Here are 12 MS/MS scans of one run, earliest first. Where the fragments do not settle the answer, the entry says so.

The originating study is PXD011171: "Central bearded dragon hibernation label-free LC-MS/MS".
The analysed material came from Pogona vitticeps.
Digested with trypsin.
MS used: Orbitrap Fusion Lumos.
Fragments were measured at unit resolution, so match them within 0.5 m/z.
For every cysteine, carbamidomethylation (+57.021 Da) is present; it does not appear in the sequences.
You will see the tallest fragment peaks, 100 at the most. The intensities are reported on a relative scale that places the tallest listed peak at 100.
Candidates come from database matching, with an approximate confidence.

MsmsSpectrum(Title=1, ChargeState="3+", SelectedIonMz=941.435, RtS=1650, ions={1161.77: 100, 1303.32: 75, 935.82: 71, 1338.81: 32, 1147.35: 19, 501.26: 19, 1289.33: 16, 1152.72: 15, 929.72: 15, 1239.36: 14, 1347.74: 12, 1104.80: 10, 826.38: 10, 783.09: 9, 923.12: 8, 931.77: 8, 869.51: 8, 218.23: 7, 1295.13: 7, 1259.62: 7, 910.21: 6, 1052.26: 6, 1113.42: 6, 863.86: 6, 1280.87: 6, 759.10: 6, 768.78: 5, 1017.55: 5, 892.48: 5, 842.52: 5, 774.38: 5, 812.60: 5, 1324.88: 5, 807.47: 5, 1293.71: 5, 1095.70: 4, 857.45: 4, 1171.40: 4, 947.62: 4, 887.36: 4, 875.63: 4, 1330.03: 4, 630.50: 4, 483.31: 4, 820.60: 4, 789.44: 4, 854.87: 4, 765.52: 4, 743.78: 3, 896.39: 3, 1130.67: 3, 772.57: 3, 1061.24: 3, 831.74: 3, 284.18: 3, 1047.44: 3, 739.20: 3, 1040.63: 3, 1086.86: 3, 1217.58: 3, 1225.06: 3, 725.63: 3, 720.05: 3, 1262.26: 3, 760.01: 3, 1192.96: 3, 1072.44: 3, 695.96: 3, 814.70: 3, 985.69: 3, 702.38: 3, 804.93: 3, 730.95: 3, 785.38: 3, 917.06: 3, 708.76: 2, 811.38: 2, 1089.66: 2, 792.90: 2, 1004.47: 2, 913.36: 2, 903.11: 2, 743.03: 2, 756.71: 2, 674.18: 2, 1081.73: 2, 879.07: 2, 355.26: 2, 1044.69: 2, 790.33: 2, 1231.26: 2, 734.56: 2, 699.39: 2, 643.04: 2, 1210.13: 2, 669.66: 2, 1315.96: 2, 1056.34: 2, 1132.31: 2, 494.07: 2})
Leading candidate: SRTHSSSSVGSGESSQTRSQSSNPGEAK - near certain, 99%
Cleavages seen: 13 of 27
Assigned peaks: b23^2+ 1161.77; b26^2+ 1303.32; precursor-H2O^3+ 935.82; b27^2+ 1338.81; y5 501.26; b23-H2O^2+ 1152.72; b9 929.72; b22^2+ 1104.80; b25^3+ 826.38; y2 218.23; b13 1259.62; b20^2+ 1017.55; y19^2+ 947.62; y17^2+ 875.63; y5-H2O 483.31; y8 789.44; b12 1130.67; b21^2+ 1061.24; y21^2+ 1040.63; y7 702.38; y10 1004.47; y8 M+1 790.33

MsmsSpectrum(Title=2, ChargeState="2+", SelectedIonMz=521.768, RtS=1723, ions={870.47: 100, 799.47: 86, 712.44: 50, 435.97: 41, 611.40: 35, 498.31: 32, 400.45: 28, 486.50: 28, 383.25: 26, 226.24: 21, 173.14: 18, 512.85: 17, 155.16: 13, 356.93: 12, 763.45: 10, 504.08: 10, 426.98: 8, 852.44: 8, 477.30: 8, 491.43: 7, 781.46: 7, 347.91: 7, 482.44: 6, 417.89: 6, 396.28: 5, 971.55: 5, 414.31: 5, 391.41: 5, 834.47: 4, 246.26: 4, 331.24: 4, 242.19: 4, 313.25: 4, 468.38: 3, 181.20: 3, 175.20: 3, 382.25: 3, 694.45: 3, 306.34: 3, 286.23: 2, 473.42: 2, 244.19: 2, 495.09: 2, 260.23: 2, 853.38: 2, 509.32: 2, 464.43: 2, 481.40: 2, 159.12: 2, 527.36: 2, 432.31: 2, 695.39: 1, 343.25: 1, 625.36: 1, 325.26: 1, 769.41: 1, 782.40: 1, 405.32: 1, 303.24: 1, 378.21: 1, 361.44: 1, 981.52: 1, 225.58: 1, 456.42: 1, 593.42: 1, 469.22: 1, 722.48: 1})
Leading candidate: unassigned

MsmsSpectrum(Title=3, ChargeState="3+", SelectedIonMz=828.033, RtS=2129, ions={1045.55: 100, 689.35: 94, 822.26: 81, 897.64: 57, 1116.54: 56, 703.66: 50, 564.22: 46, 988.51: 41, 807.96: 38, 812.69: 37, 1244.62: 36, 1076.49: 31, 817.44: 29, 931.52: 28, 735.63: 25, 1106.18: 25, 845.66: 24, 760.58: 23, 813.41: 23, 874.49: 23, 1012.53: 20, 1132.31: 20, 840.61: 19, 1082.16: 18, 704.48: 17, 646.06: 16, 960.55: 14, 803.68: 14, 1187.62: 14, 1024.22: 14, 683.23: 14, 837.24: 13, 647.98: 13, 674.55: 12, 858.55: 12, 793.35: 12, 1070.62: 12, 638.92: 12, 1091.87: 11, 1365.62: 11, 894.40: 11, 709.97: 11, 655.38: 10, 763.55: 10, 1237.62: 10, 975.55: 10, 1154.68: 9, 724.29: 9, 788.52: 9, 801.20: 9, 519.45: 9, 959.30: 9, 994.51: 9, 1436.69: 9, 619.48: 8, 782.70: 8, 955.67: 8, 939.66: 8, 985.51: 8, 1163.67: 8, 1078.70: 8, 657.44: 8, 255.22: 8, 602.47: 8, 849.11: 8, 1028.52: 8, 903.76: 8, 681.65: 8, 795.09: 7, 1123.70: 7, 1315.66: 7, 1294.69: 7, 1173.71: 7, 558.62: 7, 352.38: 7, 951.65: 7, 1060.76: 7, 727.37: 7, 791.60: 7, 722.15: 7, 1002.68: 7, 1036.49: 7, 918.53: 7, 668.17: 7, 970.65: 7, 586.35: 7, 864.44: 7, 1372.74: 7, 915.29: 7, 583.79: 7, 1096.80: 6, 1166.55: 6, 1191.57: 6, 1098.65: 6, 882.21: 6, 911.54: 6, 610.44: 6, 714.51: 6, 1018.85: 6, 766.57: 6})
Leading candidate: SNTDEMDSRVRDTGNDSASTAPR - near certain, 99%
Cleavages seen: 11 of 22
Assigned peaks: y7 689.35; precursor-H2O^3+ 822.26; b16^2+ 897.64; b12^2+ 703.66; y16^3+ 564.22; y11 1076.49; b21^2+ 1106.18; y16^2+ 845.66; y13^2+ 674.55; b7 793.35; b20^2+ 1070.62; y10 975.55; b22^2+ 1154.68; y14^2+ 724.29; b14^2+ 782.70; y2-NH3 255.22; b9 1036.49; y9 918.53; y12 1191.57

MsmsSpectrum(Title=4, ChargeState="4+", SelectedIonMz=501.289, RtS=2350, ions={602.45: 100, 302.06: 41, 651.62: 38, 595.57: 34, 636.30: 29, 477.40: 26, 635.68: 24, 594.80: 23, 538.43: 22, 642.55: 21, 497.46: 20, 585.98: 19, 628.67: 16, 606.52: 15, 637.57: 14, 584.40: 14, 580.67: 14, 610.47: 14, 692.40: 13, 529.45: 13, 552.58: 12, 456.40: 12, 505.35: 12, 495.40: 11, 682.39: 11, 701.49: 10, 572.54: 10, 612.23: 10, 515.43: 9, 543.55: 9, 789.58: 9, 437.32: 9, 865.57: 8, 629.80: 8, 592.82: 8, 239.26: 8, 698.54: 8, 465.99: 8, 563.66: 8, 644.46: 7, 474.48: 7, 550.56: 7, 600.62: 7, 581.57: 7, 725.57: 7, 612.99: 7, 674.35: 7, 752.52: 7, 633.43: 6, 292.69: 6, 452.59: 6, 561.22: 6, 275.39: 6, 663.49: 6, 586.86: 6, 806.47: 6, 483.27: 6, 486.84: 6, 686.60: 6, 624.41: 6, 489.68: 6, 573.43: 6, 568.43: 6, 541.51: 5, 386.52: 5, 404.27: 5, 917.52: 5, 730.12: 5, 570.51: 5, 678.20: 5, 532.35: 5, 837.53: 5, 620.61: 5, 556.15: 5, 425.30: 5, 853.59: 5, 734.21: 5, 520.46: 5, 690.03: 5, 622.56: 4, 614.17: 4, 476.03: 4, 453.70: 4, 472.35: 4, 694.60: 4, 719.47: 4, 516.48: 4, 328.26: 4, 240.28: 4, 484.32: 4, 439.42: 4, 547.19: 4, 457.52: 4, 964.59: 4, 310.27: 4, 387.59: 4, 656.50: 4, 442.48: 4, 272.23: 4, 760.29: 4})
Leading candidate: TPHTPGTPKSAILVPTEKK - near certain, 99%
Cleavages seen: 11 of 18
Assigned peaks: y5 602.45; y5^2+ 302.06; b13^2+ 651.62; b12^2+ 594.80; b11^2+ 538.43; b13-H2O^2+ 642.55; b12-H2O^2+ 585.98; y5-H2O 584.40; b7 692.40; b11-H2O^2+ 529.45; y4 505.35; y6 701.49; y10^2+ 543.55; b8 789.58; b4 437.32; y2 275.39; y3 404.27; b9 917.52

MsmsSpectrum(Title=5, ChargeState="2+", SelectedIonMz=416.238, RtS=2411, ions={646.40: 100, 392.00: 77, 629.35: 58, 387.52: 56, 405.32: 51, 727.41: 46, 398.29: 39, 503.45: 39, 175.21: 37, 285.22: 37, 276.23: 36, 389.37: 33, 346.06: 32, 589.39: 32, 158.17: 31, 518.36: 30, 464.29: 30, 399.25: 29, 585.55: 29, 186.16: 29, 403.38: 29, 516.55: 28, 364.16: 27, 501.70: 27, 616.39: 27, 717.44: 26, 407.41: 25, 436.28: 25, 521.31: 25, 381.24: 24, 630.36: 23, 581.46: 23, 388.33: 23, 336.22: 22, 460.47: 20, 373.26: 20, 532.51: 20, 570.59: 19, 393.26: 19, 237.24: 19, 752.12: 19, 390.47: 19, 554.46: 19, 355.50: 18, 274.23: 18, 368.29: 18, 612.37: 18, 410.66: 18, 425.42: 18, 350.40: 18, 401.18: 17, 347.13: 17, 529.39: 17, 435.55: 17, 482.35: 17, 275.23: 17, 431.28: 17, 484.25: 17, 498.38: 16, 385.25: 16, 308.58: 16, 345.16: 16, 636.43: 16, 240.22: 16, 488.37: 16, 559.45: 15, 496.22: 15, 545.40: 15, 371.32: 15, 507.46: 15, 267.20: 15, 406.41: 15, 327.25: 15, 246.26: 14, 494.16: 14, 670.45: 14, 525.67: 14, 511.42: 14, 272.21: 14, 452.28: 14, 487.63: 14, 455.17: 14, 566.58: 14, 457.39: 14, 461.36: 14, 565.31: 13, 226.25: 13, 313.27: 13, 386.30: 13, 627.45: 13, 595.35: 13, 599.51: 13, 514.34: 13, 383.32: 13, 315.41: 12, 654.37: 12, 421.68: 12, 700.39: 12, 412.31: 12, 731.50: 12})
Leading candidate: NAGSLLTR - likely, 75%
Assigned peaks: y6 646.40; y1 175.21; y2 276.23; y3 389.37; y5 589.39; a2 158.17; b2 186.16; y7 717.44; precursor-H2O^2+ 407.41; y3-H2O 371.32

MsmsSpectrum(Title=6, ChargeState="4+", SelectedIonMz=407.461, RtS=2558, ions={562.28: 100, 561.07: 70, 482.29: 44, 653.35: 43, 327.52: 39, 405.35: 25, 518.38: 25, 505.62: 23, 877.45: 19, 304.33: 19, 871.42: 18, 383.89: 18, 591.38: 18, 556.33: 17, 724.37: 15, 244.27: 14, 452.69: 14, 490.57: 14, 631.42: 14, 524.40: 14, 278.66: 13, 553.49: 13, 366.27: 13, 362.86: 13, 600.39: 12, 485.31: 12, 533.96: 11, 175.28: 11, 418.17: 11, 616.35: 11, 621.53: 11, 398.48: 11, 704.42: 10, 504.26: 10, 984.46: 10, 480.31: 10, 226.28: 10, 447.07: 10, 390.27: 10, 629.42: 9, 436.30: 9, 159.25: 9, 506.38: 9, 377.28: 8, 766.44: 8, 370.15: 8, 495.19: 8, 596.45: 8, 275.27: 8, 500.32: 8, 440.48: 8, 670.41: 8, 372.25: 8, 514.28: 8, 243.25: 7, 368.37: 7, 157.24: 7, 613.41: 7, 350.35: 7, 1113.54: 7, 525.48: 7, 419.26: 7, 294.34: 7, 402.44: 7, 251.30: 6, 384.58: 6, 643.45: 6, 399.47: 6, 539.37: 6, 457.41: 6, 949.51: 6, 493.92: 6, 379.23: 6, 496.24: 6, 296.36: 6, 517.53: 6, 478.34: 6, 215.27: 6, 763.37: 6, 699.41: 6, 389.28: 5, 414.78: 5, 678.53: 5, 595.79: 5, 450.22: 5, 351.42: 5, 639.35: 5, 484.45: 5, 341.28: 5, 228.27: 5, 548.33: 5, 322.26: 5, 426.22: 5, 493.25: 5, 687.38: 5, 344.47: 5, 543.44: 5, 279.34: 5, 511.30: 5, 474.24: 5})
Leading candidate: SAINKEIFAPHDER - near certain, 99%
Cleavages seen: 11 of 13
Assigned peaks: y5 653.35; y5^2+ 327.52; y2 304.33; y7 871.42; y4 556.33; y6 724.37; a3 244.27; y11^3+ or b8^2+ 452.69; y12^3+ 490.57; y4^2+ 278.66; y6^2+ 362.86; y1 175.28; y10^2+ 621.53; y8 984.46; y7^2+ 436.30; b2 159.25; y9 1113.54; b6 643.45; y11^2+ 678.53

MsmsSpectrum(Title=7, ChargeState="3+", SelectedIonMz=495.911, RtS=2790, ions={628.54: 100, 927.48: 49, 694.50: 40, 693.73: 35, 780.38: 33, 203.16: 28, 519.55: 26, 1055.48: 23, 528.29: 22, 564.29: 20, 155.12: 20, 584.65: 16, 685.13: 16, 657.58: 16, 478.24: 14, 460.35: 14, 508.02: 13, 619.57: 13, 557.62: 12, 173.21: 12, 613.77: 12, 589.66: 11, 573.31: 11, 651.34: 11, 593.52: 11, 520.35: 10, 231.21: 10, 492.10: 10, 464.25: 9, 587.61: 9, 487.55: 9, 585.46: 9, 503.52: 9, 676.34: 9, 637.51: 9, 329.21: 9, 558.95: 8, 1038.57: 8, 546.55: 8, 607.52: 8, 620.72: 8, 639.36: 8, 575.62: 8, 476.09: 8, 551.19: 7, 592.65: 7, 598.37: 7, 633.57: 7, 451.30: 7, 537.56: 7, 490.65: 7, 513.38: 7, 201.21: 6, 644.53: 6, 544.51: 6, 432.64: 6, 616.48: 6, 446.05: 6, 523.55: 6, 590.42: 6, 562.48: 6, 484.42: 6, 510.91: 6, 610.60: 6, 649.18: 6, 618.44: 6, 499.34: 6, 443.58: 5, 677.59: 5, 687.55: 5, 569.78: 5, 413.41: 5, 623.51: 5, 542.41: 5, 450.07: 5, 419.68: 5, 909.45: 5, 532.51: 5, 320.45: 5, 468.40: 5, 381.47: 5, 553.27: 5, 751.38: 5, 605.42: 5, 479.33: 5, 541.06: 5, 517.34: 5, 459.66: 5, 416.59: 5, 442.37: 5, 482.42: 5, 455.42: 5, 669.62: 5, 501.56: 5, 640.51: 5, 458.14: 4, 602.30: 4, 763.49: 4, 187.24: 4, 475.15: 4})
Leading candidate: VMSLQFSECRTK - near certain, 99%
Cleavages seen: 6 of 11
Assigned peaks: y10^2+ 628.54; y7 927.48; y11^2+ 693.73; y6 780.38; a2 203.16; y8 1055.48; y8^2+ 528.29; y4 564.29; b2 231.21; y7^2+ 464.25; y5-NH3 676.34

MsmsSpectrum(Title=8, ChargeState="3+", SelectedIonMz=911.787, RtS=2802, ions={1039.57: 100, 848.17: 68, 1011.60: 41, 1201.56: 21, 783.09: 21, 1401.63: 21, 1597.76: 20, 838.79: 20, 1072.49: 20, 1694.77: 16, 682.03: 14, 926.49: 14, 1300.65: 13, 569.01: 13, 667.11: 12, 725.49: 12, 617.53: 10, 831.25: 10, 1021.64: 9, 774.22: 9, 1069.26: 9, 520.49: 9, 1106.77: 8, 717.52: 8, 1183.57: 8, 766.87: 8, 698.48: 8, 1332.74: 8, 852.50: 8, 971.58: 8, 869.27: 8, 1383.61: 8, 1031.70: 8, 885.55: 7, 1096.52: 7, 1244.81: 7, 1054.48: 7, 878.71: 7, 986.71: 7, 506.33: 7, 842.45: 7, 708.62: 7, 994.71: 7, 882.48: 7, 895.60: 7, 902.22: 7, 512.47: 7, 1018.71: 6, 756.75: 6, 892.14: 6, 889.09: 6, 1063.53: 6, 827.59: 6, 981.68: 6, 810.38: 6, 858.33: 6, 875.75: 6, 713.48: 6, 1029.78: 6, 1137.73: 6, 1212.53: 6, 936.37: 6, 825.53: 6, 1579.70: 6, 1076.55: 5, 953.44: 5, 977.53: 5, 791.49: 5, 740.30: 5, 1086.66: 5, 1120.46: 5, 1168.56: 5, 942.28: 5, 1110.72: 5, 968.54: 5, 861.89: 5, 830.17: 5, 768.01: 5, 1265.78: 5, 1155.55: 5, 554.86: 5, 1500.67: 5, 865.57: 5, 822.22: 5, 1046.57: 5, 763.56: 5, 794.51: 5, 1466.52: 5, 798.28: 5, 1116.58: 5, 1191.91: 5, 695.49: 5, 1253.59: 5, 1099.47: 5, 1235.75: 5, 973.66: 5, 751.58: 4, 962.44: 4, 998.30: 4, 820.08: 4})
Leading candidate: AKRLNDNGGLPPVTVETEENHESNL - near certain, 99%
Cleavages seen: 12 of 24
Assigned peaks: b10 1039.57; y15^2+ 848.17; y10 1201.56; y12 1401.63; y14 1597.76; y9 1072.49; y15 1694.77; b9 926.49; y11 1300.65; b11^2+ 569.01; b13^2+ 667.11; b12^2+ 617.53; b16^2+ 831.25; b10-H2O 1021.64; b10^2+ 520.49; b14^2+ 717.52; y10-H2O 1183.57; b15^2+ 766.87; b6 698.48; b13 1332.74; b8-NH3 852.50; b23^2+ 1244.81; y9-H2O 1054.48; y7 842.45; y6 713.48; y8-H2O 953.44; y13 1500.67

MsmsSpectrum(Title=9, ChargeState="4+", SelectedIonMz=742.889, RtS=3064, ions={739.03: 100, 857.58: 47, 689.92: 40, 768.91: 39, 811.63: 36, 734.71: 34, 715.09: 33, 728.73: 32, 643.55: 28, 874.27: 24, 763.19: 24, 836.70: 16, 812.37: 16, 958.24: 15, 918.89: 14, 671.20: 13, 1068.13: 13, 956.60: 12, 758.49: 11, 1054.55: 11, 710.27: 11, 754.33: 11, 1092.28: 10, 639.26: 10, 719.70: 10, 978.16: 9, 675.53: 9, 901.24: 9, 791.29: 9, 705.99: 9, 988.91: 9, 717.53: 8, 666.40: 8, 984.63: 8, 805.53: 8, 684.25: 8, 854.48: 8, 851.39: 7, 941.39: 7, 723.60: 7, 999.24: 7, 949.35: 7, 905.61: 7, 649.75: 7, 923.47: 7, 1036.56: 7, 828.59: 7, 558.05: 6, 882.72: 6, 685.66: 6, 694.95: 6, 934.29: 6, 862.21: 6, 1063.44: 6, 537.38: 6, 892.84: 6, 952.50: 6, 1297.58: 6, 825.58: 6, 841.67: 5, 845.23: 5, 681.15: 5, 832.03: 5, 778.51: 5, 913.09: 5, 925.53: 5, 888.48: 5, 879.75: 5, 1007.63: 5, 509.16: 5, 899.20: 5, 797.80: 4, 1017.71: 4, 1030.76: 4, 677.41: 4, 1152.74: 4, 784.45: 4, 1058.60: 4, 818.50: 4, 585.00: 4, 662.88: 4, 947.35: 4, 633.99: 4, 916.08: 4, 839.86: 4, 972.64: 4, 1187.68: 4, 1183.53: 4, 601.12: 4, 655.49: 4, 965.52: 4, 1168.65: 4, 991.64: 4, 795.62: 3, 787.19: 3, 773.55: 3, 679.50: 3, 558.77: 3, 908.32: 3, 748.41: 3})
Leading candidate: LTGQHETSSINEFSAGVANRGASIRIPR - near certain, 99%
Cleavages seen: 12 of 27
Assigned peaks: y24^3+ 857.58; y22^3+ 768.91; y23^3+ 811.63; y21^3+ 734.71; y15^2+ 763.19; y16^2+ 836.70; y7 812.37; y18^2+ 958.24; y26^3+ 918.89; b10 1054.55; y18^3+ 639.26; y14^2+ or b21^3+ 719.70; y17^2+ 901.24; y20^3+ 705.99; b6 666.40; b8 854.48; b9 941.39; b5 537.38; b12 1297.58; b11 1168.65

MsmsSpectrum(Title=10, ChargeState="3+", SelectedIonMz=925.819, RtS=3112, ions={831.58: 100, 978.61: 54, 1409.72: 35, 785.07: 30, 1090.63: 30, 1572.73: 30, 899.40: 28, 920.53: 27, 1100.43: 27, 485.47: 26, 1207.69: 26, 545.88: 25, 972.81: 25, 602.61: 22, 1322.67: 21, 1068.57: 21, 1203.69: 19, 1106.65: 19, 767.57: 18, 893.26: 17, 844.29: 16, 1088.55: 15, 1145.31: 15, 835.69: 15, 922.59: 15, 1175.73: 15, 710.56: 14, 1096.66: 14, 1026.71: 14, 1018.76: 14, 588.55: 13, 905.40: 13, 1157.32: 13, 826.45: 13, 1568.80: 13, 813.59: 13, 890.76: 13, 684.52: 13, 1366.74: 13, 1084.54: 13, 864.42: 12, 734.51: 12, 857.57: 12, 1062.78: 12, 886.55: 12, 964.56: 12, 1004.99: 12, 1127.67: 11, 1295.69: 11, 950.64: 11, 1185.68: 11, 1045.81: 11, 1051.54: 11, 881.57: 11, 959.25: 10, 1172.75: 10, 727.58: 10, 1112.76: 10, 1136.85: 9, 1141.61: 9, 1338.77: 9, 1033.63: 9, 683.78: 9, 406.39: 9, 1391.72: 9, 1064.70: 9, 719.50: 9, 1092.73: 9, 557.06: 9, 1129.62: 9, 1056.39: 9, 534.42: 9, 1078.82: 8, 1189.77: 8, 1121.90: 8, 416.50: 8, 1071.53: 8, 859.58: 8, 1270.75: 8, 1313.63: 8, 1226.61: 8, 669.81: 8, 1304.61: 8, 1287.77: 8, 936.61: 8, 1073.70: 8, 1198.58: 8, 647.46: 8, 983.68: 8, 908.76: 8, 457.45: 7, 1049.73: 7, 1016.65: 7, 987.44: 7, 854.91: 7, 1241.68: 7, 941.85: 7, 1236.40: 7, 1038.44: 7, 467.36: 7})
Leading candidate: TRKVPQGPPEIYSDTQFPSLQSTAK - near certain, 99%
Cleavages seen: 14 of 24
Assigned peaks: y8 831.58; y9 978.61; y13 1409.72; b14^2+ 785.07; b10 1090.63; y14 1572.73; b4 or b13^3+ 485.47; y11 1207.69; b10^2+ 545.88; b11^2+ 602.61; y12 1322.67; b11 1203.69; y10 1106.65; b7 767.57; b15^2+ 835.69; a11 1175.73; b14 1568.80; b12 1366.74; y7 734.51; y18^2+ 1004.99; b21^2+ or b11-H2O 1185.68; b13^2+ 727.58; b20-H2O^2+ 1112.76; y19^2+ 1033.63; y4 406.39; y5 534.42; b20^2+ 1121.90; y8^2+ 416.50; y12-H2O 1304.61; b10-NH3 1073.70; y6 647.46; a4 457.45; b4-H2O 467.36

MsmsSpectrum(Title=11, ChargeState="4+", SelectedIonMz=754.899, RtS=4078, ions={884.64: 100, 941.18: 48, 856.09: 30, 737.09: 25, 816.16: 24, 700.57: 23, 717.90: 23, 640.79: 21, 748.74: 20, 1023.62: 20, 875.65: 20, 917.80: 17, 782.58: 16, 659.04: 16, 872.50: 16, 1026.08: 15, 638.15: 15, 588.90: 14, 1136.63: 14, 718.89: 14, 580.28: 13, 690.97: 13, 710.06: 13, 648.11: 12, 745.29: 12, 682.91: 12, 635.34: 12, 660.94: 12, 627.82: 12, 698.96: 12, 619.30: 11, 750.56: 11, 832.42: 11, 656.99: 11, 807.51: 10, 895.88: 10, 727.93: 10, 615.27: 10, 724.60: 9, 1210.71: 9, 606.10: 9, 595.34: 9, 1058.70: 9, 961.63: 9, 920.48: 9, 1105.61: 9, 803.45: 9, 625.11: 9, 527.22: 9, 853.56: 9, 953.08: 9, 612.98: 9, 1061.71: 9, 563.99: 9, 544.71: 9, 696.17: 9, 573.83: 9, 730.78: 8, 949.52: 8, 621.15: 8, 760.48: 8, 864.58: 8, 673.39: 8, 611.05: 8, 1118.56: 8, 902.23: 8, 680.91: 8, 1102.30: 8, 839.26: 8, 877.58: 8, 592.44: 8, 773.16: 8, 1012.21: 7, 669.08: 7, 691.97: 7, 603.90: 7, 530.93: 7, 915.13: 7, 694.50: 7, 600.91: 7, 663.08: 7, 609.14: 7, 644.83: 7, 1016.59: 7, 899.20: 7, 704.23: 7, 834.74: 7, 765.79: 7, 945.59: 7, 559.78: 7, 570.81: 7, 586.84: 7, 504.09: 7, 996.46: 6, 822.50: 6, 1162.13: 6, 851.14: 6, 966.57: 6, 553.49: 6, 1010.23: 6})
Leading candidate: GLSGPADPLSAGILGFEDNFNALSLEKKR - near certain, 99%
Cleavages seen: 9 of 28
Assigned peaks: y15^2+ 884.64; y16^2+ 941.18; y14^2+ 856.09; b12 1023.62; y18^2+ 1026.08; b13 1136.63; b7-H2O 580.28; precursor-H2O^4+ 750.56; y9 1058.70; y19^2+ 1061.71; y6 760.48; y5 673.39; b13-H2O 1118.56; b11 966.57

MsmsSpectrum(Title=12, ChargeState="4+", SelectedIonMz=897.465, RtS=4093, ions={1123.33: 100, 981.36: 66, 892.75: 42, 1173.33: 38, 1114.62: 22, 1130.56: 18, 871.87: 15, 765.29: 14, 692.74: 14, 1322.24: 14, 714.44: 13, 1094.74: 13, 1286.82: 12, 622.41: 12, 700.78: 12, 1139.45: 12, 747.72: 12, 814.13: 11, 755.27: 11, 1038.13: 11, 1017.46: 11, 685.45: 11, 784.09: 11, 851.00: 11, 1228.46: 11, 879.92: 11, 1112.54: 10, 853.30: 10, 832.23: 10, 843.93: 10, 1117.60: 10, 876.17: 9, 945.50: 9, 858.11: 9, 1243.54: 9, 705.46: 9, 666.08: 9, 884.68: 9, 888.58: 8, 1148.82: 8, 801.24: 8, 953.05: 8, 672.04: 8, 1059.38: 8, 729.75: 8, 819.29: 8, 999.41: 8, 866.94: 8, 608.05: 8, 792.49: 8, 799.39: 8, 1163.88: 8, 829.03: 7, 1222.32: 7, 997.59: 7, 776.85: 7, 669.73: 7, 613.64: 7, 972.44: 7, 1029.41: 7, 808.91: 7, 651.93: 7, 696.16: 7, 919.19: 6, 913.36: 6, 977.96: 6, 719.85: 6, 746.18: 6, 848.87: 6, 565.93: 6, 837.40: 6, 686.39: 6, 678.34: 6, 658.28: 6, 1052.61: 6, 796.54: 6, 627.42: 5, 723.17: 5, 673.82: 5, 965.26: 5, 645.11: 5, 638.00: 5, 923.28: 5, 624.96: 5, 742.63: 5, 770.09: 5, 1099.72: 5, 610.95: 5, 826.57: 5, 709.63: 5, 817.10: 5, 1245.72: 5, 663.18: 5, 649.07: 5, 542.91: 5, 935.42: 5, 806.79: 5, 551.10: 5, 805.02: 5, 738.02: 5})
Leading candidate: GIGSDLDSSLANLVGNLGISATASKKGDLQWNAGEK - very likely, 90%
Cleavages seen: 9 of 35
Assigned peaks: y22^2+ 1123.33; y19^2+ 981.36; b12 1130.56; y21^2+ 1094.74; b12-H2O 1112.54; b9 or y7 832.23; y10 1117.60; y8 or b10 945.50; y25^3+ 858.11; b13 1243.54; b7 658.28; y11 1245.72